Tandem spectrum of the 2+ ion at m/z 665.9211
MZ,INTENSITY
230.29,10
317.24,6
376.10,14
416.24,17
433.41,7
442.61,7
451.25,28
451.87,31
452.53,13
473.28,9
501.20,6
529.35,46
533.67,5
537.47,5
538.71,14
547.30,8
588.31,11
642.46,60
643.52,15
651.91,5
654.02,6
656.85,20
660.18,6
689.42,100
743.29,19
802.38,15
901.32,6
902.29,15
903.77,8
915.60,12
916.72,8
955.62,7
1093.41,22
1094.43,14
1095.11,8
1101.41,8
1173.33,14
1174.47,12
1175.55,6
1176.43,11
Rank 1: (tmt)-SVLLPSEK(tmt)
Confidence: very high, 99%
Other contenders: none close
PTMs: a TMT 6/10/11-plex tag on the N-terminus and a TMT 6/10/11-plex tag on K8 | Elemental formula: C55[13C]8H109N11[15N]2O17 | Monoisotopic mass: 1329.8273 Da | Precursor mass error: +0.2 ppm | Explained intensity: 50% | Bond coverage: 5 of 7 | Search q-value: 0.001 | Source protein: Sorbin and SH3 domain-containing protein 1 (Sorbs1, Q62417) | Taxon: Mus musculus | Observed mass: 1329.828 Da | Order taken from the database: P5-E7
Labelled peaks:
  376.10 y_1+
  689.42 y_4+
  802.38 y_5+
  915.60 y_6+
  317.24 b_1+
  416.24 b_2+
  529.35 b_3+
  642.46 b_4+
  955.62 b_7+
  656.85 precursor-H2O++
  643.52 b_4+ isotope
  916.72 y_6+ isotope

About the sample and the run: Species in the dataset: Homo sapiens and Mus musculus. Sample details: material: hippocampus; tmt channels: Ubqln2 knockout and wild type littermates mixed; method: TMT10-plex SPS-MS3, Orbitrap Fusion; fraction: 1. Proteolytic enzyme: trypsin. The peptide ions were fragmented by CID. The fragment scans are low resolution (about ±0.5 m/z).